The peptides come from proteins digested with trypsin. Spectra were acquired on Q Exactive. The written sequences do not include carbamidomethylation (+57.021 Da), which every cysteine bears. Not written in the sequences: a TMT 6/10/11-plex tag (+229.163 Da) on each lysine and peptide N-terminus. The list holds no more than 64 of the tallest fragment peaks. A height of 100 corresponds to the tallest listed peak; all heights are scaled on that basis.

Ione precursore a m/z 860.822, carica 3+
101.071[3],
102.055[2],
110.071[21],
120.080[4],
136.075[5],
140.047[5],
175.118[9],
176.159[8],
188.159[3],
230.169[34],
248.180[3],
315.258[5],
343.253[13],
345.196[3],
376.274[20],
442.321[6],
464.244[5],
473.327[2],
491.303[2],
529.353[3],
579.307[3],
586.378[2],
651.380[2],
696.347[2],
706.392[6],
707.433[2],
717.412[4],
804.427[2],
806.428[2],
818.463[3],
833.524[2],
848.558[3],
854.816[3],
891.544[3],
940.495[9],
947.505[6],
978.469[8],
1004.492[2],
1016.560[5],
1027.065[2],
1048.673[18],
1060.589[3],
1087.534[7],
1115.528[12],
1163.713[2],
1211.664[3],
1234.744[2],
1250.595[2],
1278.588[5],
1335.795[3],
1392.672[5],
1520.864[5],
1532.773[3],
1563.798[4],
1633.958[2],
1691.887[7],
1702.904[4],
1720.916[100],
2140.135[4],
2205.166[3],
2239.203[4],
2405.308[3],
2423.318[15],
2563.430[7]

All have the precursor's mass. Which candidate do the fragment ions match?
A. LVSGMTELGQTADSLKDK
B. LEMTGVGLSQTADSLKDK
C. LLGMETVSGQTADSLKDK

Answer: A
The b and y ions that match come to 19 for A, 10 for B and 12 for C.

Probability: 0.99
Fragment ions:
intact tag 230.169
y1 376.274
y5 1048.673
b1 343.253
b2 442.321
b7 947.505
a1 315.258
y10 1520.864
b5 717.412
b8 1060.589
b6 818.463
y8 1335.795
b17 2205.166
y3 848.558
prec-H2O(3+) 854.816
immonium Q 101.071
b13 1532.773
b3 529.353
b4 586.378
immonium E 102.055
y2 491.303
y6 1163.713
y11 1633.958
y7 1234.744